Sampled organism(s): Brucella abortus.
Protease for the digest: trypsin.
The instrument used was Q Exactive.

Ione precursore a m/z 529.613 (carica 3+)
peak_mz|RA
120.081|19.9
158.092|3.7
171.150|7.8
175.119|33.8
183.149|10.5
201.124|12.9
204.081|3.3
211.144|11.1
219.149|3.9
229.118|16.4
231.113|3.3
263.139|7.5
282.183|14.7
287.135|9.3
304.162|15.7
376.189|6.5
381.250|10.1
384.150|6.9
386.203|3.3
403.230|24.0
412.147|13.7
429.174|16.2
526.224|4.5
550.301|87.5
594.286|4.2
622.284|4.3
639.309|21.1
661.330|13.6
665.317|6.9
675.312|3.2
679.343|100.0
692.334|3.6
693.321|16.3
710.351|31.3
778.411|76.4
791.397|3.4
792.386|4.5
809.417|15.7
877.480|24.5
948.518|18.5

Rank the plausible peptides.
{"AGDNAPLAVVEFVER": 0.99}

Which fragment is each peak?
120.081 imm. F, 158.092 y1-NH3, 175.119 y1, 183.149 int(PL-CO), 201.124 int(VE-CO), 211.144 int(PL), 229.118 int(VE), 282.183 int(APL), 287.135 y2-NH3, 304.162 y2, 376.189 int(VEF), 381.250 int(PLAV), 386.203 y3-NH3, 403.230 y3, 412.147 b5-NH3, 429.174 b5, 526.224 b6, 550.301 y4, 622.284 b7-NH3, 639.309 b7, 661.330 y5-H2O, 679.343 y5, 692.334 b8-H2O, 693.321 b8-NH3, 710.351 b8, 778.411 y6, 792.386 b9-NH3, 809.417 b9, 877.480 y7, 948.518 y8

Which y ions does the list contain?
y1, y2, y3, y4, y5, y6, y7 and y8.

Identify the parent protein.
Large ribosomal subunit protein bL17 (rplQ, Q57CT3), residues 104 to 118.